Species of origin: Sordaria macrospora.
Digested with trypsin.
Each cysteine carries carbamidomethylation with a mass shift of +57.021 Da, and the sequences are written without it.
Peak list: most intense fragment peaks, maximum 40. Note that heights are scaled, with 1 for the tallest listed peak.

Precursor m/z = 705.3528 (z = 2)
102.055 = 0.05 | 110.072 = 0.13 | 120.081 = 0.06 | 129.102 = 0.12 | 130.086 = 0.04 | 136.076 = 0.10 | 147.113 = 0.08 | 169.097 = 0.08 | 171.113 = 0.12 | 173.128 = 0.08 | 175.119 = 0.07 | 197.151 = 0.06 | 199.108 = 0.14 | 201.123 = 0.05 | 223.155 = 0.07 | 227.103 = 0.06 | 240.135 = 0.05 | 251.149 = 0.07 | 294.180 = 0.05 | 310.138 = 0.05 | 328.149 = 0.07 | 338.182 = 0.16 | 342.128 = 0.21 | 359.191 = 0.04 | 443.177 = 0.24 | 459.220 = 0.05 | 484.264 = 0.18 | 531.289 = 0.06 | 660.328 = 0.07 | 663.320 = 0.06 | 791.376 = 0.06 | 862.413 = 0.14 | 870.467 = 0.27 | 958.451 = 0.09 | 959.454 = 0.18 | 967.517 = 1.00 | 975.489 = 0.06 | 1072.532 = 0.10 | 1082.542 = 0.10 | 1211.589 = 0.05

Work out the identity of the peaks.
175.12: y1; 531.29: y4; 660.33: y5; 870.47: y7; 967.52: y8; 484.26: y8++; 1082.54: y9; 1211.59: y10; 199.11: b2; 328.15: b3; 443.18: b4; 310.14: b3-H2O; 171.11: a2; 227.10: internal-PE; 342.13: internal-PED; 102.06: imm E

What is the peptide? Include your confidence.
TPEDPPLEINER
P(correct): 99%